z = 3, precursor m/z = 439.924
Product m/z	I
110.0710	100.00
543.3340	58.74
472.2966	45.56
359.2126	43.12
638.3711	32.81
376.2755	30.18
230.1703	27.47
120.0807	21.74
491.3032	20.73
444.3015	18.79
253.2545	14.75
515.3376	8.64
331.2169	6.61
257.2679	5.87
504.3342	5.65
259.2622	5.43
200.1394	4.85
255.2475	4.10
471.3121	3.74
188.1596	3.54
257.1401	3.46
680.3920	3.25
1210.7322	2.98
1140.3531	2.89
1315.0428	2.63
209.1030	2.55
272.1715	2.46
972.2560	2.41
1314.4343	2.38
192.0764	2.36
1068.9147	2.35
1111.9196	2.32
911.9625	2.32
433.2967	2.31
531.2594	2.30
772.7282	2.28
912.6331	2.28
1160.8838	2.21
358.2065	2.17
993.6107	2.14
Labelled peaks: 376.2755 -> y1, 491.3032 -> y2, 638.3711 -> y3, 359.2126 -> b1, 472.2966 -> b2, 543.3340 -> b3, 680.3920 -> b4, 331.2169 -> a1, 444.3015 -> a2, 515.3376 -> a3, 209.1030 -> int AH, 110.0710 -> immonium H, 120.0807 -> immonium F, 230.1703 -> intact tag
First choice: [+229.1629]-EIAHFDK[+229.1629] (confidence 99%)
Modified residues: a TMT 6/10/11-plex tag on the N-terminus and a TMT 6/10/11-plex tag on K7 | Theoretical neutral mass: 1316.7494 Da | Explained intensity: 82% | Stretches of unproven order: none

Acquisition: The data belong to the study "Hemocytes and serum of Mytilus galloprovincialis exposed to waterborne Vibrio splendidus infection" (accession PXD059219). Sample origin: Mytilus galloprovincialis. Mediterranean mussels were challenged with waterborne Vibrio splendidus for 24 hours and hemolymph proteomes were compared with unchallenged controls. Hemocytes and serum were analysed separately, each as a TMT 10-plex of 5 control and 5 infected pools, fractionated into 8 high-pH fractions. Hemolymph pools centrifuged into hemocytes and serum; urea/thiourea/CHAPS lysis, acetone precipitation, TCEP/IAA, trypsin digestion; TMT-10plex labelling (5 control, 5 infected), high-pH reversed-phase fractionation into 8 fractions; nanoLC-MS/MS on LTQ-Orbitrap Elite. Protein cleavage by trypsin. Note that the instrument was LTQ Orbitrap Elite.